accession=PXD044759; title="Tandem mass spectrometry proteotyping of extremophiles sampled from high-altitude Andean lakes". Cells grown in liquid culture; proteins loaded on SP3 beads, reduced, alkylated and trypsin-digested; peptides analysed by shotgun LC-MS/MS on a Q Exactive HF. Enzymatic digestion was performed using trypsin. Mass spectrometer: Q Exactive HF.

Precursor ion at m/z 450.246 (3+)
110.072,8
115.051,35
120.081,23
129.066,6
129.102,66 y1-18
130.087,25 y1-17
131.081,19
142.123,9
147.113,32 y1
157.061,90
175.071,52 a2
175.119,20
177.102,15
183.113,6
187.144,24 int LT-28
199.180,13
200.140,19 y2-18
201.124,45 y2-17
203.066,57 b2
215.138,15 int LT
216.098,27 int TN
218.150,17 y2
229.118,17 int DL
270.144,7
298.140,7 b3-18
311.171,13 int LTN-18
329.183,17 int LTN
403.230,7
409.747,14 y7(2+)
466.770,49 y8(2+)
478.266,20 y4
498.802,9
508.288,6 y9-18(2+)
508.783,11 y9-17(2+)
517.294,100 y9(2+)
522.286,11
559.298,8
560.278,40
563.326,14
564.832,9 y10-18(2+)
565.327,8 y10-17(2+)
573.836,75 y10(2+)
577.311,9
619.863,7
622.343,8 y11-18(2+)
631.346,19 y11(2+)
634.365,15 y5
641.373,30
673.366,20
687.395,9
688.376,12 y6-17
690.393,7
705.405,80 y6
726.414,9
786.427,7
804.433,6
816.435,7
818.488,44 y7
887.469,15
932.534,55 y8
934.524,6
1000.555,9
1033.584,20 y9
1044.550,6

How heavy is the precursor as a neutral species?
M = (m/z − 1.00728) × 3 = 1347.716 Da.

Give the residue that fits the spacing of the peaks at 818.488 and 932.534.
With a residue mass of 114.043, asparagine (N) matches the gap of 114.046.

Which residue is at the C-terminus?
That is lysine (K).

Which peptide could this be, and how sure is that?
SDLTNIARPYAK
Estimated probability: 0.99

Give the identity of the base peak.
m/z 517.294 is y9(2+): the last 9 residues (TNIARPYAK), charge 2+.

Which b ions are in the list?
b2.

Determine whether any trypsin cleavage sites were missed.
Missed cleavages: none.